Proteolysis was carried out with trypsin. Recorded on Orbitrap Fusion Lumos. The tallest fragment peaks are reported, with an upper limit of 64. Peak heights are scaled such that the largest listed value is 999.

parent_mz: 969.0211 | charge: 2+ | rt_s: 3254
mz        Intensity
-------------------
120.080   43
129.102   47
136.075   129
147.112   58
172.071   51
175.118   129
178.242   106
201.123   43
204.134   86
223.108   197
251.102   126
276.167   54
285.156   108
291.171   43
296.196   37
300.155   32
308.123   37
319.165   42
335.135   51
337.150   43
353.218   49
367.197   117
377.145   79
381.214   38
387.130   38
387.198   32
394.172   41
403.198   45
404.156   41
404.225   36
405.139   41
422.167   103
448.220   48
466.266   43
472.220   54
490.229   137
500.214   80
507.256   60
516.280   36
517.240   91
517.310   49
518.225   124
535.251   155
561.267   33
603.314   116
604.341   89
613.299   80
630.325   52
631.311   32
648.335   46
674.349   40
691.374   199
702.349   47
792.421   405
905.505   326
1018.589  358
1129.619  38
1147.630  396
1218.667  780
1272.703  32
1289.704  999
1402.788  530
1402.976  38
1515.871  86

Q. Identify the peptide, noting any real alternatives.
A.
1. SYGNLLAAELLTSSLQTR	99%

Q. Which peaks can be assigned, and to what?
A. y12 = 1289.70, y11 = 1218.67, y13 = 1402.79, y7 = 792.42, y10 = 1147.63, y9 = 1018.59, y8 = 905.51, y6 = 691.37, a2 = 223.11, b5 = 535.25, y1 = 175.12, Y immonium = 136.08, b2 = 251.10, b5-NH3 = 518.23, int(GNL) = 285.16, b4 = 422.17, b5-H2O = 517.24, y5 = 604.34, y14 = 1515.87, a5 = 507.26, y2 = 276.17, b6-H2O = 630.33, int(YGN) = 335.14, int(GN) = 172.07, y4 = 517.31, int(YGNL) = 448.22, b7-NH3 = 702.35, b6 = 648.34, int(SL) = 201.12, b4-H2O = 404.16, a4 = 394.17, b4-NH3 = 405.14, y6-NH3 = 674.35, y10-H2O = 1129.62, b3 = 308.12, y3 = 404.23, y3-NH3 = 387.20, b6-NH3 = 631.31

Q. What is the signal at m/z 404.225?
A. Peak at m/z 404.225, assigned y3: the last 3 residues (QTR), charge 1+.